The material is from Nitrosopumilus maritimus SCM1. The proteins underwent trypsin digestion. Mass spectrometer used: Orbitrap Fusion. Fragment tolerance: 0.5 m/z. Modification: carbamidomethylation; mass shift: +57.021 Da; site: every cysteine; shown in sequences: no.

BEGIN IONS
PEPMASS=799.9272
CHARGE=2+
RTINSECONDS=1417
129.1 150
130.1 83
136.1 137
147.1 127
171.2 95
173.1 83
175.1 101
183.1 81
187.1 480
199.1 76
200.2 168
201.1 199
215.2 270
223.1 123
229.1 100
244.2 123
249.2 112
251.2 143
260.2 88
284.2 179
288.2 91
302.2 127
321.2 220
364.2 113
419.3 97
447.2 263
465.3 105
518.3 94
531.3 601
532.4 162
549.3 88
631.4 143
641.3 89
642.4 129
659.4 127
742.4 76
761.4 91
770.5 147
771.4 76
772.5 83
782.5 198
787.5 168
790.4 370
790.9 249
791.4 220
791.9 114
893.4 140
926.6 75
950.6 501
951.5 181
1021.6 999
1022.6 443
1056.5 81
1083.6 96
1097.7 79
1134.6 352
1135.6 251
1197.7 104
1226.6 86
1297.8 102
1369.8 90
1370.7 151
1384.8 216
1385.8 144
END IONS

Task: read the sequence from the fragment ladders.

The precursor ion (m/z 799.9272, charge 2+) has a neutral mass of 1597.840 Da.

For the y series, read from the C-terminus and start from water plus a proton (19.018):
y1 147.1: +128.1 = K/Q
y3 321.2: +174.1 = a mass that would fit S + S
y5 531.3: +210.1 = a gap (could be L/I + P, in either order)
y6 659.4: +128.1 = K/Q
y7 787.5: +128.1 = K/Q
y8 950.6: +163.1 = Y
y9 1021.6: +71.0 = A
y10 1134.6: +113.0 = L/I
y11 1297.8: +163.2 = Y
y12 1384.8: +87.0 = S
The gap from the last y ion to the whole peptide (MH+) is 214.0, which corresponds to a gap (could be D + V, or L/I + T, in either order)

Take a proton (1.007) as the start and read the b series from the N-terminus:
b2 215.2: +214.2 = a gap (could be D + V, or L/I + T, in either order)
b3 302.2: +87.0 = S
b4 465.3: +163.1 = Y

Result: {214.2}SYLAY(K/Q)(K/Q){210.1}{174.1}(K/Q), incomplete where a mass is shown. Any L could be I.

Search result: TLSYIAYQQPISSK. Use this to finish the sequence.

The gap of 214.2 is TL, calculated 214.132.
The gap of 210.1 is PI, calculated 210.137.
The gap of 174.1 is SS, calculated 174.064.
Total: 1597.835 Da calculated, 1597.840 Da from the precursor.

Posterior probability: 99%
Peak identities:
y1-H2O+ 129.1
immonium Y 136.1
y1+ 147.1
a2+ 187.1
b2+ 215.2
b3-H2O+ 284.2
b3+ 302.2
y3+ 321.2
b4-H2O+ 447.2
b4+ 465.3
y5+ 531.3
y5+ isotope 532.4
b6-H2O+ 631.4
y6-NH3+ 642.4
y6+ 659.4
y7-NH3+ 770.5
y7-NH3+ isotope 771.4
y7+ 787.5
p-H2O++ 790.4
y8+ 950.6
y8+ isotope 951.5
y9+ 1021.6
y9+ isotope 1022.6
y10+ 1134.6
y10+ isotope 1135.6
y11+ 1297.8
y12+ 1384.8
y12+ isotope 1385.8